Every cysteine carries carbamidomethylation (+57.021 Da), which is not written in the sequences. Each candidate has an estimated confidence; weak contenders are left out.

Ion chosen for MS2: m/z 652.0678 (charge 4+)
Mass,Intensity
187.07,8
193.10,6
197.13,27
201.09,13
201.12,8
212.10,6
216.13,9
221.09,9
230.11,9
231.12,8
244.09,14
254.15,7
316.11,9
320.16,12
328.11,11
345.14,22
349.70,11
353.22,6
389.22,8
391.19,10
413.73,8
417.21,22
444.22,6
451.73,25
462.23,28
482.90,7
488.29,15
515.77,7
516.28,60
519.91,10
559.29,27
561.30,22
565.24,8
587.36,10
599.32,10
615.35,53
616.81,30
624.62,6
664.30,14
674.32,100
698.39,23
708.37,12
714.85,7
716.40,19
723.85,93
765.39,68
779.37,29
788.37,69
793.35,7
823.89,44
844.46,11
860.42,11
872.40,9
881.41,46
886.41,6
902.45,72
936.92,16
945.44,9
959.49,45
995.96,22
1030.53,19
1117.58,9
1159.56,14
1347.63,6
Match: VPVGYVTQDAEVDDSKHGFVASER
Match confidence: 95%
Modified residues: none
Chemical formula: C113H173N31O40
Mass error: -1.3 ppm
Intensity explained: 92%
From protein: asparaginase (ansB, A0A6L9JHK8)
Protein's organism: Photorhabdus laumondii
Residues the ladder does not order: V1-P2, V3-G4, S22-R24
Peak labels:
y3	391.19
y4	462.23
y5	561.30
y6	708.37
y7	765.39
y8	902.45
y8^2	451.73
y9^2	515.77
y10	1117.58
y10^2	559.29
y11^2	616.81
y12	1347.63
y12^2	674.32
y13^2	723.85
y13^3	482.90
y14^2	788.37
y15^2	823.89
y16^2	881.41
y17^2	945.44
y18^2	995.96
y18^3	664.30
b2	197.13
b4	353.22
b5	516.28
b6	615.35
b7	716.40
b8	844.46
b9	959.49
b10	1030.53
b11	1159.56
y4-H2O	444.22
y13-H2O^2	714.85
y14-H2O^2	779.37
y16-H2O^2	872.40
y17-NH3^2	936.92
b7-H2O	698.39
a5	488.29
a6	587.36
int. DA	187.07
int. GY-CO	193.10
int. AE	201.09
int. VT	201.12
int. TQ-H2O	212.10
int. SK	216.13
int. GY	221.09
int. TQ	230.11
int. QD	244.09
int. PVG	254.15
int. DAE	316.11
int. VGY	320.16
int. TQD	345.14
int. PVGY	417.21

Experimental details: Sample organism: Photorhabdus laumondii. The enzyme used for digestion was trypsin. The peptides were measured on Q Exactive.